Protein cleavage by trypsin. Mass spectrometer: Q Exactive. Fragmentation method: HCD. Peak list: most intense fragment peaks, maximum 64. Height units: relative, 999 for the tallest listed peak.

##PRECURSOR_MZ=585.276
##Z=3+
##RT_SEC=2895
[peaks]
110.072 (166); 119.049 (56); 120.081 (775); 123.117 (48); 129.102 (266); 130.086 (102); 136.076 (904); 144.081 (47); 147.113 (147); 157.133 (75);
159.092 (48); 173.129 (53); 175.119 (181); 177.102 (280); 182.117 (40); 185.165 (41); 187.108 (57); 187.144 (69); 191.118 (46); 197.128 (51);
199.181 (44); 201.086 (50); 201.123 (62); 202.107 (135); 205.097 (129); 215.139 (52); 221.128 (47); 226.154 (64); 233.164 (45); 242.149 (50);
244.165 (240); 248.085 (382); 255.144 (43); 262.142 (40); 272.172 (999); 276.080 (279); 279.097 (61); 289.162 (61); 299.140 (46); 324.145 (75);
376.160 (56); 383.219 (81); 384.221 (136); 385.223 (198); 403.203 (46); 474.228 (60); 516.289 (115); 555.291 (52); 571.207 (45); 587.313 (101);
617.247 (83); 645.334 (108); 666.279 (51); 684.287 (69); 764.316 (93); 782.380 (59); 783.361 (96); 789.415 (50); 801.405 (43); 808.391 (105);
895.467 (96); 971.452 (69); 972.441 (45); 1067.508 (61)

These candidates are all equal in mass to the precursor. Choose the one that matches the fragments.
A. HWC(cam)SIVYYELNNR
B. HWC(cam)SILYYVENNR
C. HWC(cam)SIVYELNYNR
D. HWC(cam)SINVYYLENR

HWC(cam)SIVYYELNNR, labeled A. b and y ions matched: 12 for A, 7 for B, 8 for C and 5 for D.

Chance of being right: 99%
Peak assignments: 136.076 -> imm. Y, 175.119 -> y1, 110.072 -> imm. H, 202.107 -> y3++, 516.289 -> y4, 645.334 -> y5, 808.391 -> y6, 783.361 -> b6, 324.145 -> b2, 971.452 -> y7, 684.287 -> b5, 289.162 -> y2, 666.279 -> b5-H2O, 159.092 -> imm. W, 403.203 -> y3, 571.207 -> b4